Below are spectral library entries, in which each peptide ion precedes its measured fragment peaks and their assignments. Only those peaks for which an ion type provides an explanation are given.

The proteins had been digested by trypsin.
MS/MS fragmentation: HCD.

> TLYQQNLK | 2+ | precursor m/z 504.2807
	101.071 ... 115 imm. Q
	129.102 ... 51 y1-H2O
	130.087 ... 36 y1-NH3
	136.076 ... 243 imm. Y
	147.113 ... 45 y1
	187.144 ... 1000 a2
	215.139 ... 129 b2
	243.109 ... 43 int(QN)
	260.197 ... 34 y2
	292.130 ... 88 int(YQ)
	356.193 ... 25 int(QNL)
	357.214 ... 22 y3-NH3
	374.240 ... 65 y3
	420.189 ... 34 int(YQQ)
	484.250 ... 16 int(QQNL)
	484.289 ... 37 y4-H2O
	485.272 ... 60 y4-NH3
	502.299 ... 98 y4
	534.231 ... 27 int(YQQN)
	613.332 ... 86 y5-NH3
	630.356 ... 108 y5
	776.393 ... 51 y6-NH3
	793.421 ... 398 y6
	906.508 ... 33 y7
ID confidence: 99%